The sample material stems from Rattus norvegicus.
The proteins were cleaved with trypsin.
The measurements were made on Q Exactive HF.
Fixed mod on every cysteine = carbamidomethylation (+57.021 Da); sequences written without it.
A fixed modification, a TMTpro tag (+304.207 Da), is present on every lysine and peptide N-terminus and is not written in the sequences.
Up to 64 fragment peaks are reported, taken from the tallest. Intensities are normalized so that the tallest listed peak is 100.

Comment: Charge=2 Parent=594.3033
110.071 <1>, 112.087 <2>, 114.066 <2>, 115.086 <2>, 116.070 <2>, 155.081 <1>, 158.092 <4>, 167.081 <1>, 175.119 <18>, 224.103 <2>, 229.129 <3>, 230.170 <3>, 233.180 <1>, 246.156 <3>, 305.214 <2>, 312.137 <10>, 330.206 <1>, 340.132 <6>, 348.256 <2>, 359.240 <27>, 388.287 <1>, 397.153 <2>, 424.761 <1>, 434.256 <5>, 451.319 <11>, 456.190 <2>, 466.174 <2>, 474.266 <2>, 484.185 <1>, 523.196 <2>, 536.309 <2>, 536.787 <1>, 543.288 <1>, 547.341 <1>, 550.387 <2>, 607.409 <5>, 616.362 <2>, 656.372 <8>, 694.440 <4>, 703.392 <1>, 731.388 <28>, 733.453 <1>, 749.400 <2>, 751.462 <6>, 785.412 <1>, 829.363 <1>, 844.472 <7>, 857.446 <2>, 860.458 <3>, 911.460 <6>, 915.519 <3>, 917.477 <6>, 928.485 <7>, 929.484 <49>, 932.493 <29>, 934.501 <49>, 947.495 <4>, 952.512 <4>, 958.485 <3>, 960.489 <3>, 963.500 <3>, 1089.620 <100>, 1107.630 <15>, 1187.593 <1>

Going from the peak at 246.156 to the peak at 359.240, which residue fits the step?
Observed difference: 113.084. Matching residue: leucine or isoleucine (L/I). Residue mass: 113.084.

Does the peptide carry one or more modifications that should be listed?
Yes, record phosphorylation on S3.

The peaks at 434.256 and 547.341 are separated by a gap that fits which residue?
The spacing of 113.085 matches leucine or isoleucine (L/I), whose residue mass is 113.084.

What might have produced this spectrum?
ELS[Phospho]DLAR (0.99)

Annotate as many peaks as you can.
112.09 = Imm-R-NH3, 158.09 = y1-NH3, 175.12 = y1, 229.13 = y2-NH3, 246.16 = y2, 305.21 = whole tag, 359.24 = y3, 434.26 = b1, 474.27 = y4, 543.29 = y5-H3PO4, 547.34 = b2, 616.36 = b3-H3PO4, 656.37 = y6-H3PO4, 731.39 = b4-H3PO4, 829.36 = b4, 844.47 = b5-H3PO4, 1187.59 = precursor